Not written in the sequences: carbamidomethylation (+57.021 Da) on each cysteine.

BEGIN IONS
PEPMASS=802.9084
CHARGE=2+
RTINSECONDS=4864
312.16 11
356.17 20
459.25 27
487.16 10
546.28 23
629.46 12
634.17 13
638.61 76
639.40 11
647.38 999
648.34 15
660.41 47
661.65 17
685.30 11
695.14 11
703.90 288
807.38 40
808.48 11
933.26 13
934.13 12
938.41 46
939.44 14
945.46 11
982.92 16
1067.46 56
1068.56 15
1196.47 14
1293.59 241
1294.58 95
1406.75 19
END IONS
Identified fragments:
459.25 y4
546.28 y5
660.41 y6
807.38 y7
938.41 y8
1067.46 y9
1293.59 y11
647.38 y11²⁺
703.90 y12²⁺
312.16 b3
945.46 b8
808.48 y7 M+1
939.44 y8 M+1
1068.56 y9 M+1
1294.58 y11 M+1
Peptide matches:
* VVIPEEMFNSGNIR, 0.99
PTMs: none
Formula: C70H113N19O22S
Share of listed intensity explained: 88%
Bonds covered: 8 of 13
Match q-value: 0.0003
Source protein: Uncharacterized protein (mhp493, Q600G2)
Protein positions: 1795-1808
Organism: Mesomycoplasma hyopneumoniae
Observed mass: 1603.802 Da
Residues whose order the peaks leave open: P4-E5, G11-R14

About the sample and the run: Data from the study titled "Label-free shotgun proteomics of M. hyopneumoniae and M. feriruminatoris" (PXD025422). The study's record names Mesomycoplasma hyopneumoniae 232 and Mycoplasma feriruminatoris. Recorded for this sample: strain: 232; material: cells; medium: Hayflick medium without glucose with 0.5% sodium pyruvate; time: 48 h growth. For digestion, trypsin was used. Mass spectrometer: LTQ Orbitrap Velos. Fragmentation method: CID. The fragment scans are low resolution (about ±0.5 m/z).